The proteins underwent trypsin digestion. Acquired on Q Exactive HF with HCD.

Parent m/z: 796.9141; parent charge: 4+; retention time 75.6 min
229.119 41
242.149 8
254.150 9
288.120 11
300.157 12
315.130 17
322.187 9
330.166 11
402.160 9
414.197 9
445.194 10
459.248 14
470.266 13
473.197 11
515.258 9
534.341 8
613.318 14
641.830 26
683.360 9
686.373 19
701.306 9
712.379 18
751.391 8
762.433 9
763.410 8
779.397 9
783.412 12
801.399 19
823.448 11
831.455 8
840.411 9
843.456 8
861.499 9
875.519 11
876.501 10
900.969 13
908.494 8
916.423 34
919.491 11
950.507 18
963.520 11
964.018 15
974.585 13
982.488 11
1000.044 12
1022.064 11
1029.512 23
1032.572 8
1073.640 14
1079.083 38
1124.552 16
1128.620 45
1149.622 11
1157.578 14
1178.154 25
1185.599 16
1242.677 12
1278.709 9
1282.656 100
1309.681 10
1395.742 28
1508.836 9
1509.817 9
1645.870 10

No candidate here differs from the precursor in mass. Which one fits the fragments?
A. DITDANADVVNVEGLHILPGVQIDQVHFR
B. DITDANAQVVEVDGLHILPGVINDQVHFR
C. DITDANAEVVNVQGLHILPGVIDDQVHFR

Answer C: DITDANAEVVNVQGLHILPGVIDDQVHFR. Count the b and y ions that match: 10 for A, 11 for B and 24 for C.

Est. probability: 99%
Ion assignments: 229.119 = b2+, 254.150 = int. PGV, 288.120 = int. TDA, 300.157 = int. AEV, 315.130 = int. NAE, 322.187 = y2+, 330.166 = b3+, 402.160 = int. TDAN, 414.197 = int. NAEV, 445.194 = b4+, 459.248 = y3+, 515.258 = y8++, 641.830 = y11++, 686.373 = y5+, 701.306 = b7+, 801.399 = y6+, 823.448 = y14++, 908.494 = y16++, 916.423 = y7+, 963.520 = y17-H2O++, 964.018 = y17-NH3++, 1022.064 = y18++, 1029.512 = y8+, 1079.083 = y19++, 1128.620 = y20++, 1178.154 = y21++, 1185.599 = y10+, 1242.677 = y22++, 1282.656 = y11+, 1395.742 = y12+, 1508.836 = y13+, 1645.870 = y14+